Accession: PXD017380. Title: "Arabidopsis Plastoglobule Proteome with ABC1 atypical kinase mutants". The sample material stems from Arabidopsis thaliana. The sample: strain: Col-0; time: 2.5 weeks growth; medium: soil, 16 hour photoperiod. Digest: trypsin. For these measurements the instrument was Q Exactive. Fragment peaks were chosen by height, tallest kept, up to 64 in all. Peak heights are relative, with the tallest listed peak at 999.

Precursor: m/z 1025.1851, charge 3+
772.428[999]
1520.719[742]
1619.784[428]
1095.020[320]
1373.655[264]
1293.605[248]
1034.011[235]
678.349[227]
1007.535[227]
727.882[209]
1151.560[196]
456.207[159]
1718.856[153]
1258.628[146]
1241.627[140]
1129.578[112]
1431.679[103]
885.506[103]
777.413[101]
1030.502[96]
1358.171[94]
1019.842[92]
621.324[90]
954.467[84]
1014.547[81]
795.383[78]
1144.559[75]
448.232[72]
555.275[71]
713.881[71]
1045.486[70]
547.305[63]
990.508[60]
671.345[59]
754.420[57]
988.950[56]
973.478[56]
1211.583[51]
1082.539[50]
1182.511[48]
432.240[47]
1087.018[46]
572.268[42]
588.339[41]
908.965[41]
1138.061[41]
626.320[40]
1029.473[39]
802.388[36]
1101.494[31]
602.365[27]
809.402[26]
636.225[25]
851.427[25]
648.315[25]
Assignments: y4 432.24, y6 588.34, y8 772.43, y9 885.51, y10 1014.55, y11 1129.58, y12 1258.63, y13 1373.66, y14 1520.72, y15 1619.78, y16 1718.86, y19 2+ 1034.01, y24 2+ 1293.61, y26 3+ 954.47, b5 602.37, b9 1007.54, b11 1241.63, b11 2+ 621.32, b12 2+ 678.35, b13 2+ 727.88, b14 2+ 777.41, b18 2+ 1030.50, b19 2+ 1095.02, b20 2+ 1151.56, y8-H2O 754.42, y16-NH3 2+ 851.43, b9-NH3 990.51, int. PHNV 448.23, int. PSGVD 456.21, int. PSGVDV 555.28
Candidate: IVFKNNAGYPHNVVFDEDEIPSGVDVAK (high, 99%)
Modified residues: none
Precursor mass error: +4.6 ppm
Species: Arabidopsis thaliana